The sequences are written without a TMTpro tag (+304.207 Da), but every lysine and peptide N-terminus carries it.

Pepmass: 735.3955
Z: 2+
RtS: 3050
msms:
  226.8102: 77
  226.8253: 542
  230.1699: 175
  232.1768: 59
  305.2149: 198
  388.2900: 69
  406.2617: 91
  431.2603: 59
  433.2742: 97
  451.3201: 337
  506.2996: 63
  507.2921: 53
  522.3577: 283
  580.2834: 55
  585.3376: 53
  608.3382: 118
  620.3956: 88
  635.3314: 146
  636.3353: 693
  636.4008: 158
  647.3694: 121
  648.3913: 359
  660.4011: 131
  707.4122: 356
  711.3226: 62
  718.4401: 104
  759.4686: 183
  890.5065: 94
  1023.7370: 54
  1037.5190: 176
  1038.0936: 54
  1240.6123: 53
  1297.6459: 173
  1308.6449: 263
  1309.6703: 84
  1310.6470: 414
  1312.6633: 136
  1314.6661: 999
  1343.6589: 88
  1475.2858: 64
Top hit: QGGLVMQNYR [probable, 90%]
PTMs: only the fixed ones
Elemental formula: C57[13C]7H105N17[15N]2O18S
Calculated mass: 1468.7781 Da
Precursor error: -1.1 ppm
Explained intensity: 13%
Bond coverage: 4 of 9
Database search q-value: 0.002
Observed mass: 1468.776 Da
Explained peaks: 305.2149 is tag ion | 433.2742 is b1 | 580.2834 is y4 | 660.4011 is b4 | 711.3226 is y5 | 759.4686 is b5 | 890.5065 is b6 | 1037.5190 is y9

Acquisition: Enzyme: trypsin. The spectra were recorded on Orbitrap Fusion Lumos.